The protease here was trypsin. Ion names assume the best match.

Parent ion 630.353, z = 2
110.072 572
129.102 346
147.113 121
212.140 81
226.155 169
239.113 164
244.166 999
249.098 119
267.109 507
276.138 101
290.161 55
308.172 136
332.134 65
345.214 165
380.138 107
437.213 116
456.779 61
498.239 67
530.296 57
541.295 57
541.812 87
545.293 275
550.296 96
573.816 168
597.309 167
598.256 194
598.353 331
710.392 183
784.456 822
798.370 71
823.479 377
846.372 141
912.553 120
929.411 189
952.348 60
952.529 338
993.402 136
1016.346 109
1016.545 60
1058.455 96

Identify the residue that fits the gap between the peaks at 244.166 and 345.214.
A residue mass of 101.048, that of threonine (T), matches the observed gap of 101.048.

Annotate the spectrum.
* 147.113 = y1 +K
* 244.166 = y2 +P
* 345.214 = y3 +T
* 784.456 = y7
* 912.553 = y8 +K
* 456.779 = y8^2
* 530.296 = y9^2 +M[Oxidation]
* 573.816 = y10^2 +S
* 1016.545 = b9
* 129.102 = y1-H2O
* 226.155 = y2-H2O
* 541.812 = y10-CH4SO^2
* 598.353 = parent-CH4SO^2
* 541.295 = internal PQTIT

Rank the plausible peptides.
* ISM[Oxidation]KPQTITPK	secure

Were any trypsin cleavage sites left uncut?
No site was missed.